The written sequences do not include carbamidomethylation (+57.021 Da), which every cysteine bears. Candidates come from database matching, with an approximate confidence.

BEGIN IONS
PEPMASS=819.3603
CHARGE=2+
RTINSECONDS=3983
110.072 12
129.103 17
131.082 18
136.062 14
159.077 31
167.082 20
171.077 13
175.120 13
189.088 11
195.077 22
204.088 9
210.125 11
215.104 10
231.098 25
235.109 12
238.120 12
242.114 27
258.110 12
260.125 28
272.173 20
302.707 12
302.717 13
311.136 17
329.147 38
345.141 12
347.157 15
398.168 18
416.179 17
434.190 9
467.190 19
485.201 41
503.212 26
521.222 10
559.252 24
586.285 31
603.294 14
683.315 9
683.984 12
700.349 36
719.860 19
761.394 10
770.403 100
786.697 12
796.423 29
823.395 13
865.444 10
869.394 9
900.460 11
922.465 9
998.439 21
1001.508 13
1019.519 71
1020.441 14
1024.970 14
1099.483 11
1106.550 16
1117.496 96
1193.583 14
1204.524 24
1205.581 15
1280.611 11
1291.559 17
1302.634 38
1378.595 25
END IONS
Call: SATSSSPGS[+79.9663]PLHSLET
Probability: 50%
Close rivals: SATSSSPGS[+79.9663]PIHSLET [50%]
Neutral mass: 1636.706 Da
What each peak is for the leading candidate:
mz,ion
110.072,imm. H
131.082,a2+
159.077,b2+
171.077,internal-TS-H2O
189.088,internal-TS
231.098,y2-H2O+
242.114,b3-H2O+
260.125,b3+
329.147,b4-H2O+
347.157,b4+
416.179,b5-H2O+
434.190,b5+
503.212,b6-H2O+
521.222,b6+
559.252,y10++
586.285,y5+
796.423,y7+
865.444,y8-H3PO4+
922.465,y9-H3PO4+
1019.519,y10-H3PO4+
1020.441,y9+
1099.483,y10-H2O+
1106.550,y11-H3PO4+
1117.496,y10+
1193.583,y12-H3PO4+
1204.524,y11+
1280.611,y13-H3PO4+
1291.559,y12+
1378.595,y13+

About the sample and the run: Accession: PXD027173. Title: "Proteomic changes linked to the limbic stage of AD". Source species: Homo sapiens. Experimental condition: material: brain tissue, perirhinal cortex; clinical group: Alzheimer's disease (Braak stage III-IV); extract: Fe(III)-IMAC phosphopeptide enrichment. Cleaved with trypsin. Fragment spectra were generated by HCD and measured on Q Exactive HF.